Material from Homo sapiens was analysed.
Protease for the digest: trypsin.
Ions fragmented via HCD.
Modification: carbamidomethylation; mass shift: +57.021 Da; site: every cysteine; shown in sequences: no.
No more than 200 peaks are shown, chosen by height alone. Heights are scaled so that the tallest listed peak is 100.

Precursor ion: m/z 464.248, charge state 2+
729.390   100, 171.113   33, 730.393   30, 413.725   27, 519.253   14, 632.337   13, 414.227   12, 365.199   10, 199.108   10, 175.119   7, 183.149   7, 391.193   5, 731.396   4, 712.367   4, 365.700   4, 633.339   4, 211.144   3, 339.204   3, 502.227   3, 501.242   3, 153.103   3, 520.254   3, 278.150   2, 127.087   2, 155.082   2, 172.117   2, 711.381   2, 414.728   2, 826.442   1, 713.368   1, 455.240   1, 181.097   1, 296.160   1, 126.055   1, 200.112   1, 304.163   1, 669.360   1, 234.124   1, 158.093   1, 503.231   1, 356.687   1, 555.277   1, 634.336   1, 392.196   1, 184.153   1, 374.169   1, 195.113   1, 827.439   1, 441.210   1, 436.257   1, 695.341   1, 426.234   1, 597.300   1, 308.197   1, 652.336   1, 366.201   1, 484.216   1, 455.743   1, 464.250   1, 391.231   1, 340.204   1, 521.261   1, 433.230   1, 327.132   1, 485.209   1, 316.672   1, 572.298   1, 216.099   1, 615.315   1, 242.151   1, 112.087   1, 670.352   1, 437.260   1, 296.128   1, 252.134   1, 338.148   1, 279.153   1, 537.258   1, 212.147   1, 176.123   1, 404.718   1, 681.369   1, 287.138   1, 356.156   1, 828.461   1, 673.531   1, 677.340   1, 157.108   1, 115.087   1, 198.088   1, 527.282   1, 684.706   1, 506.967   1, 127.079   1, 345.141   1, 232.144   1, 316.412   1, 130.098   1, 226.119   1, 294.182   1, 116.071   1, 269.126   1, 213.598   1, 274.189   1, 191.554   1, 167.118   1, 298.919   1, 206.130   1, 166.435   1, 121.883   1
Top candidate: TPPLQSER, secure
Modified residues: none
Formula: C39H66N12O14
Share of listed intensity explained: 95%
Cleavages seen: 7 of 7
Order taken from the database: none
Peaks accounted for:
ion	m/z
immonium R-NH3	112.087
y1-H2O	157.108
y1-NH3	158.093
PP-CO internal	167.118
a2	171.113
a2 iso1	172.117
y1	175.119
y1 iso1	176.123
b2-H2O	181.097
PL-CO internal	183.149
PL-CO internal iso1	184.153
PP internal	195.113
QS-H2O internal	198.088
b2	199.108
b2 iso1	200.112
PL internal	211.144
PL internal iso1	212.147
QS internal	216.099
LQ internal	242.151
b3-H2O	278.150
b3-H2O iso1	279.153
y2-NH3	287.138
b3	296.160
y2	304.163
PPL internal	308.197
y5++	316.672
QSE-H2O internal	327.132
PLQ internal	339.204
PLQ internal iso1	340.204
QSE internal	345.141
y6-NH3++	356.687
y6++	365.199
y6++ iso1	365.700
y6++ iso2	366.201
y3-NH3	374.169
y3	391.193
b4-H2O	391.231
y3 iso1	392.196
y7-H2O++	404.718
y7++	413.725
y7++ iso1	414.227
y7++ iso2	414.728
PLQS internal	426.234
PPLQ internal	436.257
PPLQ internal iso1	437.260
p-H2O++	455.240
p-H2O++ iso1	455.743
p++	464.250
y4-H2O	501.242
y4-NH3	502.227
y4-NH3 iso1	503.231
y4	519.253
y4 iso1	520.254
y4 iso2	521.261
PLQSE internal	555.277
y5-NH3	615.315
y5	632.337
y5 iso1	633.339
PPLQSE internal	652.336
y6-H2O	711.381
y6-NH3	712.367
y6-NH3 iso1	713.368
y6	729.390
y6 iso1	730.393
y6 iso2	731.396
y7	826.442
y7 iso1	827.439